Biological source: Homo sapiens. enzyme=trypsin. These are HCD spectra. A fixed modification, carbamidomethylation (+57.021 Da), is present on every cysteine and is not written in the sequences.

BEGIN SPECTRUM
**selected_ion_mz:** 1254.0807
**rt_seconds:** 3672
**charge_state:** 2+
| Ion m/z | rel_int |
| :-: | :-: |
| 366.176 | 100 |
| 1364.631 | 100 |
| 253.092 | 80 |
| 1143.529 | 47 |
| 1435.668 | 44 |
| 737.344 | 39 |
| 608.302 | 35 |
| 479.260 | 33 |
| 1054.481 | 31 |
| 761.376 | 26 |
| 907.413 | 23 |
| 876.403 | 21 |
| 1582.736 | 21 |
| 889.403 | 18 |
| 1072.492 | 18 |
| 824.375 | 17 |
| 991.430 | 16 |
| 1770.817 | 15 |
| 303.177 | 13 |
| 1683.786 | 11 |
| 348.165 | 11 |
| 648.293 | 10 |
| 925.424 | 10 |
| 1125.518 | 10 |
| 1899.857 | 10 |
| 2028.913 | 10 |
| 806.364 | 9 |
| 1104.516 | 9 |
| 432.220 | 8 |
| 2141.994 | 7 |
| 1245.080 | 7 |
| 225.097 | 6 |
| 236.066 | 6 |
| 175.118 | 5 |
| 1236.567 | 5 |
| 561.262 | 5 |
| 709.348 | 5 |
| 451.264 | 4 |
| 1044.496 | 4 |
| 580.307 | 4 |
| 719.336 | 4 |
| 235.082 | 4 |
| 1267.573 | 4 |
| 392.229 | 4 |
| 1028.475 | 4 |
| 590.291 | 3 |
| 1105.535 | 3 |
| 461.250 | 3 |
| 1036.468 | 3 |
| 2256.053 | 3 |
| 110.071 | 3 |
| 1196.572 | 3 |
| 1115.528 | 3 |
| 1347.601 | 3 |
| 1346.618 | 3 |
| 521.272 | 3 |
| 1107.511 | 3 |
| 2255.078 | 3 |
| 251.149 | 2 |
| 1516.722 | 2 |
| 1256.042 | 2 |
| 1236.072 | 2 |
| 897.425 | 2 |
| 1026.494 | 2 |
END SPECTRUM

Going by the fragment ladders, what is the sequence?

Taking the precursor at m/z 1254.0807 with its charge of 2+, we get a neutral mass of 2506.147 Da.

The y series is read from the C-terminus and starts from water plus a proton (19.018):
y1 175.118: +156.100 = R
y2 303.177: +128.059 = Q
y3 432.220: +129.043 = E
y4 561.262: +129.042 = E
y5 648.293: +87.031 = S
y6 761.376: +113.083 = L/I
y7 876.403: +115.027 = D
y8 991.430: +115.027 = D
y9 1104.516: +113.086 = L/I
y10 1267.573: +163.057 = Y
y11 1364.631: +97.058 = P
y12 1435.668: +71.037 = A
y13 1582.736: +147.068 = F
y14 1683.786: +101.050 = T
y15 1770.817: +87.031 = S
y16 1899.857: +129.040 = E
y17 2028.913: +129.056 = E
y18 2141.994: +113.081 = L/I
y19 2255.078: +113.084 = L/I
Between the last y ion and the whole peptide (MH+): 252.08 = a gap, perhaps D + H

b-ion ladder, read starting at the N-terminus, from a single proton (1.007):
b2 253.092: +252.085 = a gap, perhaps D + H
b3 366.176: +113.084 = L/I
b4 479.260: +113.084 = L/I
b5 608.302: +129.042 = E
b6 737.344: +129.042 = E
b7 824.375: +87.031 = S
b8 925.424: +101.049 = T
b9 1072.492: +147.068 = F
b10 1143.529: +71.037 = A
b? 1516.722: +373.193 = an unassigned stretch

Combined: [252.085]LLEESTFAPYLDDLSEEQR. These steps give only the mass of each gap. L is written for L/I.

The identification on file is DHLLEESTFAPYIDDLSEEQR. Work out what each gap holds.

DH accounts for the 252.085 gap (calc. 252.086).
The peptide's calculated mass is 2506.150 Da.

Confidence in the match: secure
Ions assigned:
110.071	imm H
175.118	y1
225.097	a2
235.082	b2-H2O
251.149	HL internal
253.092	b2
303.177	y2
348.165	b3-H2O
366.176	b3
432.220	y3
451.264	a4
461.250	b4-H2O
479.260	b4
561.262	y4
580.307	a5
590.291	b5-H2O
608.302	b5
648.293	y5
709.348	a6
719.336	b6-H2O
737.344	b6
761.376	y6
806.364	b7-H2O
824.375	b7
876.403	y7
897.425	a8
907.413	b8-H2O
925.424	b8
991.430	y8
1044.496	a9
1054.481	b9-H2O
1072.492	b9
1104.516	y9
1115.528	a10
1125.518	b10-H2O
1143.529	b10
1196.572	y20 2+
1245.080	prec-H2O 2+
1267.573	y10
1346.618	y11-H2O
1347.601	y11-NH3
1364.631	y11
1435.668	y12
1516.722	b13
1582.736	y13
1683.786	y14
1770.817	y15
1899.857	y16
2028.913	y17
2141.994	y18
2255.078	y19